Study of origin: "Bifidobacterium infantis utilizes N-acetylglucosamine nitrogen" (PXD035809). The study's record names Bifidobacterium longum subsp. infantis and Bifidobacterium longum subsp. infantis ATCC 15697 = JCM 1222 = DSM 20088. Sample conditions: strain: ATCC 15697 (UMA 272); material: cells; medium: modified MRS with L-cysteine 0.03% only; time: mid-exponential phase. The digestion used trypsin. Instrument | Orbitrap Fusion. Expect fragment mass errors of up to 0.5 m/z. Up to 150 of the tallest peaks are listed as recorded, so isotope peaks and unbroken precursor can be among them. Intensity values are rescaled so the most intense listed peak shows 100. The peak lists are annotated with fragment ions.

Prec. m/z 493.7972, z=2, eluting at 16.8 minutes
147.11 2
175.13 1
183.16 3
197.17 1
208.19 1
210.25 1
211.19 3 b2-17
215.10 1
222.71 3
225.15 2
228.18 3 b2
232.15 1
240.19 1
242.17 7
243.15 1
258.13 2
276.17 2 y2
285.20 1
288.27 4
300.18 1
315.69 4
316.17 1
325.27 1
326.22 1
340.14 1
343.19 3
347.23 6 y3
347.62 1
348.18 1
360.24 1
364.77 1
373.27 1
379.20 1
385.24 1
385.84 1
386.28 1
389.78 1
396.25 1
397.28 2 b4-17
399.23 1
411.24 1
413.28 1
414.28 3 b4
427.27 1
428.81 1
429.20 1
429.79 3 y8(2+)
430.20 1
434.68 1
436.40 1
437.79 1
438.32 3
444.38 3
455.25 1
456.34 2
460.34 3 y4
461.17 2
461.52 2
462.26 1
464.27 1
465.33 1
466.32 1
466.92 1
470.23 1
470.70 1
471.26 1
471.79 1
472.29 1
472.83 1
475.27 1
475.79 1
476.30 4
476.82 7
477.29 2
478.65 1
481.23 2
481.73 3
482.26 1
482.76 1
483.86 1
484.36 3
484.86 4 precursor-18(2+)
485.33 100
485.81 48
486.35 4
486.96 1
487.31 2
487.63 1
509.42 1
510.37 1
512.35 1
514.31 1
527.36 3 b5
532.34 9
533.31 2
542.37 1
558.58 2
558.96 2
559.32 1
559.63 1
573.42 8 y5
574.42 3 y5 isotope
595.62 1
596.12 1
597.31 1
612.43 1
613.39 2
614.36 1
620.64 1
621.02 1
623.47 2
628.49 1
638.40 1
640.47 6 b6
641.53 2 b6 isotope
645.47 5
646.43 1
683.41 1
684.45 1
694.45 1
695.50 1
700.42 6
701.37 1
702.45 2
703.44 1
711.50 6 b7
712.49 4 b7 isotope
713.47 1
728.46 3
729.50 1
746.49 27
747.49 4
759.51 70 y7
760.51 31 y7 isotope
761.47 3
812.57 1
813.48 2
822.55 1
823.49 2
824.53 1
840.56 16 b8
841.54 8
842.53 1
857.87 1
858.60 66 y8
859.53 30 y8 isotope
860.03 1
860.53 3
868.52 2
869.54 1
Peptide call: KVGELIAEK (99%)
Formula: C44H79N11O14
Calculated monoisotopic mass: 985.5808 Da
Mass error: -1.0 ppm
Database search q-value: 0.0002
Protein match: Large ribosomal subunit protein uL18 (rplR, B7GNC4)
Residues the ladder does not order: G3-E4